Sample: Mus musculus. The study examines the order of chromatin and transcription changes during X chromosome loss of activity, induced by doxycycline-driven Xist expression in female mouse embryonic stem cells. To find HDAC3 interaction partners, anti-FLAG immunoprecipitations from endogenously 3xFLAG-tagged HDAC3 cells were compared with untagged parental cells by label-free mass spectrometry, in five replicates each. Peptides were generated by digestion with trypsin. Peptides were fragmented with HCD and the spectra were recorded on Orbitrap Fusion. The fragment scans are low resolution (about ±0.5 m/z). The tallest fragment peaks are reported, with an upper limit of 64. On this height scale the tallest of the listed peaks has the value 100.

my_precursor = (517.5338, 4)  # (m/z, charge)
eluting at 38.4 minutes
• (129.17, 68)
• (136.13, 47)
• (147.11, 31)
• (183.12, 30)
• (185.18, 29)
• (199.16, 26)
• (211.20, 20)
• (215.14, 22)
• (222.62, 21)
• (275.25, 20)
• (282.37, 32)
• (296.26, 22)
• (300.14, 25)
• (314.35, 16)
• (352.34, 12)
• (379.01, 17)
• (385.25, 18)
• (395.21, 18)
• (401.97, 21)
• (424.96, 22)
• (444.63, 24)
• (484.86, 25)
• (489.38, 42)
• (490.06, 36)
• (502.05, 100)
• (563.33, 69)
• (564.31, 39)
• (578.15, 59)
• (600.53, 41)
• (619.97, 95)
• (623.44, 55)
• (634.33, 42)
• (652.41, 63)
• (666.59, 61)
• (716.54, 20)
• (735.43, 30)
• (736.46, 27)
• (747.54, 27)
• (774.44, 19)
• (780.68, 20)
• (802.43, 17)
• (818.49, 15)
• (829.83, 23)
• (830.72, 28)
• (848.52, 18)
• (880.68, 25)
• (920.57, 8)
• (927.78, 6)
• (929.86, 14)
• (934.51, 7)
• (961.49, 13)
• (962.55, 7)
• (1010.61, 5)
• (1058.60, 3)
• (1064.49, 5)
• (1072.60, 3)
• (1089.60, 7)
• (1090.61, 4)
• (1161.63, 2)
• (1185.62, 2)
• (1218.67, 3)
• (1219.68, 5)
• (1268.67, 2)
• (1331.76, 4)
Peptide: IPPTVEVIEKEQNWEKK
Certainty: 99%
Chemical formula: C94H151N23O29
Calculated mass: 2066.1048 Da
Error: +0.6 ppm
Intensity explained: 34%
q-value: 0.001
Ions assigned: 619.97 (y15+++), 129.17 (y1-H2O), 652.41 (y16+++), 666.59 (y10++), 490.06 (b9++), 147.11 (y1), 183.12 (a2), 880.68 (y14++), 444.63 (y10+++), 829.83 (y13++), 780.68 (y12++), 211.20 (b2), 275.25 (y2), 961.49 (y7), 962.55 (y7 isotope), 1089.60 (y8), 1090.61 (y8 isotope), 1331.76 (y10), 1072.60 (y8-NH3)